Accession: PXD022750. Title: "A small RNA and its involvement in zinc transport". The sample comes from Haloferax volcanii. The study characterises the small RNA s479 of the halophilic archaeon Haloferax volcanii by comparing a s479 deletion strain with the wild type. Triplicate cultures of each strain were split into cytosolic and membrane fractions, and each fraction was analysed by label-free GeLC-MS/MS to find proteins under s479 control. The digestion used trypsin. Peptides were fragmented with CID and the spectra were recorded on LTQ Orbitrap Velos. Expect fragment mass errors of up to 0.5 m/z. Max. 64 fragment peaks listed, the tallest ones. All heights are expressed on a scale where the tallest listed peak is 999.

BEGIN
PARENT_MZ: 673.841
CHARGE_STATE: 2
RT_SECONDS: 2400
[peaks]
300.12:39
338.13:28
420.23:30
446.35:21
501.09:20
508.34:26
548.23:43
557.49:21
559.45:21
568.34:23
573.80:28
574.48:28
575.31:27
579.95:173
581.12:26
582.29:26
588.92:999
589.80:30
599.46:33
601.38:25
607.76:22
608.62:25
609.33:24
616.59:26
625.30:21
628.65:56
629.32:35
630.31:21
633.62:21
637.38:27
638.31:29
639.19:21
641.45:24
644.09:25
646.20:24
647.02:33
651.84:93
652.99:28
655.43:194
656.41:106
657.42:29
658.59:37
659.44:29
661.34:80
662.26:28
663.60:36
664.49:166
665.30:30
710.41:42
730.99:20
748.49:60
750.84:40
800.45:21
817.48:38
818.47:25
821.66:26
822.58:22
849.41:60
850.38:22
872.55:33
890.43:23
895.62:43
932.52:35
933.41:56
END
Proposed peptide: GIPTETSIQNMR (firm, 99%)
Modified residues: none
Elemental formula: C55H95N17O20S
Cleavages seen: 5 of 11
Precursor neutral mass: 1345.667 Da
Stretches of unproven order: G1-I2, P3-E5, T6-S7, N10-R12
Marked peaks:
420.23 → y3
548.23 → y4
579.95 → y10-H2O^2+
588.92 → y10^2+
661.34 → y5
662.26 → y5 13C
849.41 → y7
850.38 → y7 13C